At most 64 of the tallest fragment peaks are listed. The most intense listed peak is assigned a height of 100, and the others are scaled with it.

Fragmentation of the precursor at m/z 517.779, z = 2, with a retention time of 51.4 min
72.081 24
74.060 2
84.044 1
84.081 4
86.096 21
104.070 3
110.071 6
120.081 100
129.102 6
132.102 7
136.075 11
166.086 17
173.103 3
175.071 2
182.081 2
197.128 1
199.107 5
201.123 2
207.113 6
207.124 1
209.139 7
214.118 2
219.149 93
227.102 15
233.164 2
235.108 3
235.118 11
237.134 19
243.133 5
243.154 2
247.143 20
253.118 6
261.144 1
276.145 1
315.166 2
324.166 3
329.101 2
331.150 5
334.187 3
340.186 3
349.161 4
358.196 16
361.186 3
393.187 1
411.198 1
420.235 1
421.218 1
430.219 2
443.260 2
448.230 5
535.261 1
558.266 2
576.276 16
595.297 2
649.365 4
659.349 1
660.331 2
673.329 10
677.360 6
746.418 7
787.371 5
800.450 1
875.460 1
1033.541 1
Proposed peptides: {"YAKNSLPEL": 0.99}
Explained intensity: 18% | From protein: Cysteine and histidine-rich domain-containing protein 1 (CHORDC1, Q9UHD1) | Precursor neutral mass: 1033.543 Da
Matched peaks:
imm(E-18)	84.044
imm(K-17)	84.081
imm(L/I)	86.096
y1	132.102
imm(Y)	136.075
a2	207.113
b2	235.108
y2-18	243.133
y2	261.144
y3-18	340.186
y3	358.196
a6	649.365
b6-18	659.349
b6-17	660.331
b6	677.360
y7	800.450
Probably mixed in: FVNPHVSSF, charge 2, m/z 517.26; its peaks: y1 166.086, b2 247.143, y2 253.118, b3 361.186, y5 576.276, b5 595.297, y6 673.329, y7 787.371

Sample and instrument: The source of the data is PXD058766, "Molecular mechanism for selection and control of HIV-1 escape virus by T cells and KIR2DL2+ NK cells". The study covers Homo sapiens and Human immunodeficiency virus 1. Sample details: strain: CD4.221-C*12:02; material: B lymphoblastoid cells; treatment: HIV-1 NL4-3 infection; genotype: virus wild type; time: 3 days post infection; extract: HLA class I peptides (W6/32 immunoprecipitation); fraction: odd fraction pool. No protease digestion was performed before the peptides were measured. Acquisition instrument: Q Exactive HF.